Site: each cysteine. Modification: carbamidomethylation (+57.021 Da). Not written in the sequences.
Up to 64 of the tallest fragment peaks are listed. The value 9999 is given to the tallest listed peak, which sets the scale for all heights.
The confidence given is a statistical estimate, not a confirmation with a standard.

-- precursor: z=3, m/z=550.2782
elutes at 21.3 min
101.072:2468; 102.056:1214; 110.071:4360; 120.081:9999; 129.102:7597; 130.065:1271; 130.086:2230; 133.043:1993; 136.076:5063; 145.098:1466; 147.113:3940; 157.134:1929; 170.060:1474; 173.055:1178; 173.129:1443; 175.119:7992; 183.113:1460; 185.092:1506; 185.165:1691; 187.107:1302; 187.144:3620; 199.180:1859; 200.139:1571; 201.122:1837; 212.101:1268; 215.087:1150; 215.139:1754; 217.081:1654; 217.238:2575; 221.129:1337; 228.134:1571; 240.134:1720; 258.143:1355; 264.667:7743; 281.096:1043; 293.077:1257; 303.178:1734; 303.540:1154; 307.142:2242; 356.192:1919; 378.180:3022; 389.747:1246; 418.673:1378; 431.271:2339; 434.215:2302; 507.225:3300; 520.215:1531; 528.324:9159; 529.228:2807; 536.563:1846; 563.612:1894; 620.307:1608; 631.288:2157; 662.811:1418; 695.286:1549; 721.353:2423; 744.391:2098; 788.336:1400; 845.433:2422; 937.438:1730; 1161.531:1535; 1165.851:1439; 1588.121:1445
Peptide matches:
  LNQVGTVSETIEACK (prob. 99%)
Elemental formula: C68H117N19O26S; Calculated mass: 1647.8138 Da; Bonds covered: 8 of 14; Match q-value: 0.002; Taxon: Anncaliia algerae
Fragment assignments:
* 101.072 = Q immonium
* 102.056 = E immonium
* 129.102 = y1-18
* 130.086 = y1-17
* 133.043 = C(cam) immonium
* 147.113 = y1
* 200.139 = a2
* 228.134 = b2
* 307.142 = y2
* 356.192 = b3
* 378.180 = y3
* 507.225 = y4
* 620.307 = y5
* 721.353 = y6

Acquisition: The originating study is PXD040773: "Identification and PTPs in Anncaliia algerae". The sample was sourced from Anncaliia algerae. The study sought new polar tube proteins of the microsporidian Anncaliia algerae. Polar tubes were purified from germinated spores, and their proteins were extracted in three ways (total extract, SDS extract, and sequential SDS then DTT extract) and identified by LC-MS/MS. Sample conditions: material: purified polar tubes from germinated spores; extract: 2.5% SDS extract. The peptides come from proteins digested with trypsin. Measured on Q Exactive HF (HCD).